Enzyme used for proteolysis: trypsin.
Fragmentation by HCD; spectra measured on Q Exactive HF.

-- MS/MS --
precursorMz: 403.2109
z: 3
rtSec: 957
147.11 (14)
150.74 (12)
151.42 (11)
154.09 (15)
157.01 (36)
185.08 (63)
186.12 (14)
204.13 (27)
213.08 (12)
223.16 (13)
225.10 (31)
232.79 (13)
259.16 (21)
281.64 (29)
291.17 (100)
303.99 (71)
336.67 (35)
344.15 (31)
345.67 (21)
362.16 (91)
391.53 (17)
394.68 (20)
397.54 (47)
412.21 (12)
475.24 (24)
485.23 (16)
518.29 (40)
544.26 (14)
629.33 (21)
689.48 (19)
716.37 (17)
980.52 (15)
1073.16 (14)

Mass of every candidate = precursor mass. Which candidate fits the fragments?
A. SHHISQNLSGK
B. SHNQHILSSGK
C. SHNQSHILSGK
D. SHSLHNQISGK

(A)

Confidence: 99%
Peak assignments: y(1) at 147.11, y(2)-H2O at 186.12, y(2) at 204.13, b(2) at 225.10, b(5)++ at 281.64, y(3) at 291.17, b(6)-H2O++ at 336.67, b(3)-H2O at 344.15, b(6)++ at 345.67, b(3) at 362.16, precursor-NH3+++ at 397.54, b(4) at 475.24, y(5) at 518.29, b(5)-H2O at 544.26, y(6)-NH3 at 629.33, y(7)-NH3 at 716.37